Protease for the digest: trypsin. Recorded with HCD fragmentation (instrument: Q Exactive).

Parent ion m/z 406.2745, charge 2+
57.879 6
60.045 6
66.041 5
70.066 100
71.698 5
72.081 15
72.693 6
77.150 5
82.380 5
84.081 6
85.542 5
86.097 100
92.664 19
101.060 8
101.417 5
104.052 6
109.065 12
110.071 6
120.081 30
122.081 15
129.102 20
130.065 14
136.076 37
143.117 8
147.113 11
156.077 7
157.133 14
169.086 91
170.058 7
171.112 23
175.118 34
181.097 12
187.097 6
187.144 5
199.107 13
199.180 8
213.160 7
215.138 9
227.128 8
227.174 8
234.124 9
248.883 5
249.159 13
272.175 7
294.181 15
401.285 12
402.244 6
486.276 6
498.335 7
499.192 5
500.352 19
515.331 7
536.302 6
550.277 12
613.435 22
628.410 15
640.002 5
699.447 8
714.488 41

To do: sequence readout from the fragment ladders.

The precursor m/z of 406.2745 at charge 2+ translates to a neutral mass of 810.534 Da.

We read the y series from the C-terminus, starting from water plus a proton (19.018):
y1 175.118: +156.100 = R
y3 401.285: +226.167 = a mass that would fit L/I + L/I
y4 500.352: +99.067 = V
y5 613.435: +113.083 = L/I
y6 714.488: +101.053 = T
Last y ion to whole peptide (MH+): 97.05 = P

Combined: PTLV<gap 226.167>R. These steps give only the mass of each gap. Read L as L or I.

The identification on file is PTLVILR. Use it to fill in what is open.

Gap 226.167 -> IL (226.168)
Calculated mass 810.533 Da; observed 810.534 Da.

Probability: 0.99
Peak identities: 70.066 = immonium P, 72.081 = immonium V, 86.097 = immonium L/I, 171.112 = a2, 175.118 = y1, 181.097 = b2-H2O, 187.144 = TL-CO internal, 199.107 = b2, 199.180 = IL-CO internal, 213.160 = LV internal, 215.138 = TL internal, 227.174 = IL internal, 294.181 = b3-H2O, 401.285 = y3, 500.352 = y4, 613.435 = y5, 714.488 = y6